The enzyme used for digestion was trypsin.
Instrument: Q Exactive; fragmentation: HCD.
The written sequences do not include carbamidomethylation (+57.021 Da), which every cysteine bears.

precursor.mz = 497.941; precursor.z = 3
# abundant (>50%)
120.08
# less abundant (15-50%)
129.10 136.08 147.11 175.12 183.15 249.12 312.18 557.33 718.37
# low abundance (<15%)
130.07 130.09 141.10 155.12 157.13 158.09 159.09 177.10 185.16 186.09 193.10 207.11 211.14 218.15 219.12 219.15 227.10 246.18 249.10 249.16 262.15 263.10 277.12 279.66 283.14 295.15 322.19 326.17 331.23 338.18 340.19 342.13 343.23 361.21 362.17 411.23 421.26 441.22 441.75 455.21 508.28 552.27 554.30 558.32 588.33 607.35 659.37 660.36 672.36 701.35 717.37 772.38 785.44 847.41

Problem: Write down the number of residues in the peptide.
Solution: 14 amino acid residues.

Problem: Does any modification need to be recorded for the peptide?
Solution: No, none to report.

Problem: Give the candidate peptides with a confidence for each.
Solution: KVAEGSEALVFDVK
Confidence: 99%

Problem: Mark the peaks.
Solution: 120.08 [F immonium] | 129.10 [y1-18] | 130.09 [y1-17] | 141.10 [b3-18^2] | 147.11 [y1] | 211.14 [b2-17] | 246.18 [y2] | 361.21 [y3] | 362.17 [VFD internal] | 411.23 [b4-17] | 508.28 [y4] | 607.35 [y5] | 701.35 [b7] | 772.38 [b8]

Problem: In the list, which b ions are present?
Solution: b7 and b8.

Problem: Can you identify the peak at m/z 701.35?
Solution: m/z 701.35 is b7: the first 7 residues (KVAEGSE), charge 1+.